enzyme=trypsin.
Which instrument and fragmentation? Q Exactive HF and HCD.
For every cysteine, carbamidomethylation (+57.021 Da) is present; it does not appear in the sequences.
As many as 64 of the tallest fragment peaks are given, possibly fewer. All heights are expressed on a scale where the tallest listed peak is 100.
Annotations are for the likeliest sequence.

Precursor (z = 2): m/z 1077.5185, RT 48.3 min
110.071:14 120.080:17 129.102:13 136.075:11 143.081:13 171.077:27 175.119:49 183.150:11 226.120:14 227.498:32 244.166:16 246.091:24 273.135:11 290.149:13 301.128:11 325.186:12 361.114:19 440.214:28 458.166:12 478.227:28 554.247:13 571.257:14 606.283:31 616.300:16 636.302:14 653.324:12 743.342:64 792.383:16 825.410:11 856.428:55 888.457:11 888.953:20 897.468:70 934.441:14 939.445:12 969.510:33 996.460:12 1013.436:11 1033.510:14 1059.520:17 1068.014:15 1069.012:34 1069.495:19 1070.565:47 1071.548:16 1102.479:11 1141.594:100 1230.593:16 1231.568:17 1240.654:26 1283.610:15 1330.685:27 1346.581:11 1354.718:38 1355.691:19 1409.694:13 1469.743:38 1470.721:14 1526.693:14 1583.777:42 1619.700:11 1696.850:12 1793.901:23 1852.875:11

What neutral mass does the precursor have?
(m/z − 1.00728) × 2 = 2153.022 Da.

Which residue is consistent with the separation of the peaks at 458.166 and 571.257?
The spacing comes out at 113.091. That corresponds to leucine or isoleucine (L/I), residue mass 113.084.

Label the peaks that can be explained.
175.119: y1
290.149: y2
478.227: y4
606.283: y5
743.342: y6
856.428: y7
969.510: y8
1070.565: y9
1141.594: y10
1240.654: y11
1354.718: y12
1469.743: y13
1583.777: y14
792.383: y14^2+
1696.850: y15
1793.901: y16
897.468: y16^2+
246.091: b2
361.114: b3
458.166: b4
571.257: b5
1013.436: b9
888.457: y16-H2O^2+
888.953: y16-NH3^2+
1069.012: precursor-NH3^2+
325.186: int PLN
440.214: int DPLN
653.324: int PLNDNV
110.071: immonium H

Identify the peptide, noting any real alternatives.
NMDPLNDNVATLLHQSTDR
Confidence: very strong, 99%

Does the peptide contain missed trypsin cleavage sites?
None were missed.

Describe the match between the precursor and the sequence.
Since the calculated m/z is 1077.5158, the error works out to +2.5 ppm.

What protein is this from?
Myosin heavy chain 14 (MYH14, A0AAA9S4Q7), residues 709 to 727.

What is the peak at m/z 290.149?
m/z 290.149 represents y2, namely the last 2 residues (DR), charge 1+.